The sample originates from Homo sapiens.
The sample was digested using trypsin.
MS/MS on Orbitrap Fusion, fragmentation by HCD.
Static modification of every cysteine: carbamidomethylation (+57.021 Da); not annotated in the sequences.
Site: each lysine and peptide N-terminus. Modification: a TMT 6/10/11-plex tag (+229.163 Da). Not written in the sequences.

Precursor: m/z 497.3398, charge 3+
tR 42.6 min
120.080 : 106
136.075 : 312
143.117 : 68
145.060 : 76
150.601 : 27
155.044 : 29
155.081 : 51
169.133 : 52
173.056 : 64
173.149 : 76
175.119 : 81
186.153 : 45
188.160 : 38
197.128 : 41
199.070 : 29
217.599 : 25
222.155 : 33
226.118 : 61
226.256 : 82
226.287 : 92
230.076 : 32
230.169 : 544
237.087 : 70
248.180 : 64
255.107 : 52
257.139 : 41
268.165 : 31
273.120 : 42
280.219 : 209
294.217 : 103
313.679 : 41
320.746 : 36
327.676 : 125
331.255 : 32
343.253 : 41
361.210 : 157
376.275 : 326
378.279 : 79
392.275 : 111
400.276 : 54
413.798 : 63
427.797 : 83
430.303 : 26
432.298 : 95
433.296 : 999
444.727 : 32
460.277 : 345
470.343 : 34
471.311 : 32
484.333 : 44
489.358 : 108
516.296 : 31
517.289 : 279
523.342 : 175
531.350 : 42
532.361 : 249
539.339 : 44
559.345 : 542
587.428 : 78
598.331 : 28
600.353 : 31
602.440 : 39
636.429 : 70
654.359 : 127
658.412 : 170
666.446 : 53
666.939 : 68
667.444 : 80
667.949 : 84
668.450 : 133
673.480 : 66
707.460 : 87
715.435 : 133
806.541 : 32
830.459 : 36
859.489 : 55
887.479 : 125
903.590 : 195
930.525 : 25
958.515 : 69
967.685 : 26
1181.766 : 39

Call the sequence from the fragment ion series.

The precursor, m/z 497.3398 with charge state 3+, has neutral mass 1488.998 Da.

y ladder, read from the C-terminal end, beginning with water plus a proton (19.018):
y1 376.275: +357.257 = K(+229.16)
y2 523.342: +147.067 = F
y3 636.429: +113.087 = L/I
y4 707.460: +71.031 = A
y5 806.541: +99.081 = V
y6 903.590: +97.049 = P
From the end of the y ladder to the whole peptide (MH+): 586.41 = K(+229.16) with the terminal +229.16

b series, read from the N-terminus, starting from a proton (1.007):
b1 587.428: +586.421 = K(+229.16) with the terminal +229.16
b ion 967.685: +380.257 = a gap that this step does not resolve
Interval from the last b ion to the full peptide (MH+ less H2O): 504.31 = possibly F + K(+229.16), or K(+229.16) + M(+15.99)

The assignment is KPVAIFK, and calculation gives its mass as 1489.000 Da. These steps cannot tell L from I.

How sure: 0.99
Fragment ions:
376.275 y1
523.342 y2
636.429 y3
707.460 y4
806.541 y5
903.590 y6
587.428 b1
294.217 b1 2+
392.275 b3 2+
427.797 b4 2+
967.685 b5
484.333 b5 2+
667.444 b2-NH3
120.080 imm(F)
230.169 whole tag